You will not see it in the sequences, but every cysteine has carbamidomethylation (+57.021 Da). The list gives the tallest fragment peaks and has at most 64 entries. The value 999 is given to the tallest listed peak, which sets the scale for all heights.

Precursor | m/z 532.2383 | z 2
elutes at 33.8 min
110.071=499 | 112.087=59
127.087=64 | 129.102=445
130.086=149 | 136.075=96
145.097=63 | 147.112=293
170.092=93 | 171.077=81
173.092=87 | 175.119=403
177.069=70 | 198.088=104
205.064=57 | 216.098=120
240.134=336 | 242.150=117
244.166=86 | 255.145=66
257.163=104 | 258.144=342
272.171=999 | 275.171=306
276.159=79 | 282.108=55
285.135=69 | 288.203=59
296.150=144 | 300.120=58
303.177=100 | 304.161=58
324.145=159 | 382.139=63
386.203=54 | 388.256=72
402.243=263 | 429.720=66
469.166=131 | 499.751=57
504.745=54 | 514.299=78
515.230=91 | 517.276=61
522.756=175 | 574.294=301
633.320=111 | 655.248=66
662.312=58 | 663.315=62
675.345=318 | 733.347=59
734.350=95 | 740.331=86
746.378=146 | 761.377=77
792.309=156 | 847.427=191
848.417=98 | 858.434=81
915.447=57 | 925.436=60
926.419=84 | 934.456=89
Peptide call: HWSHEDPR
Confidence: fairly confident
Other candidates: none in contention
Modified residues: none; Calculated monoisotopic mass: 1062.4631 Da; Precursor error: -1.0 ppm; Intensity explained: 31%; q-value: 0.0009; Protein: Protein NipSnap homolog 3B (Nipsnap3b, Q9CQE1); Position in protein: 211-218; Organism: Mus musculus
Peak labels:
imm(H) 110.07
imm(R-NH3) 112.09
y1+ 175.12
y2-NH3+ 255.15
y2+ 272.17
a2+ 296.15
b2+ 324.15
internal HED 382.14
internal SHED 469.17
y6+ 740.33
b6+ 792.31
y7+ 926.42

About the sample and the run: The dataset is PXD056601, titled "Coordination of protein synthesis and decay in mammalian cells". The sample originates from Mus musculus. The study asks how changes in global protein synthesis rates alter protein degradation and dilution rates in mammalian cells. It combines live-cell imaging and modelling with label-free proteomics of mouse fibroblasts (NIH/3T3) and mouse embryonic stem cells (CGR8) treated with cycloheximide or DMSO vehicle. Peptides were generated by digestion with trypsin. The instrument in this experiment was Orbitrap Exploris 480; ions were fragmented by HCD.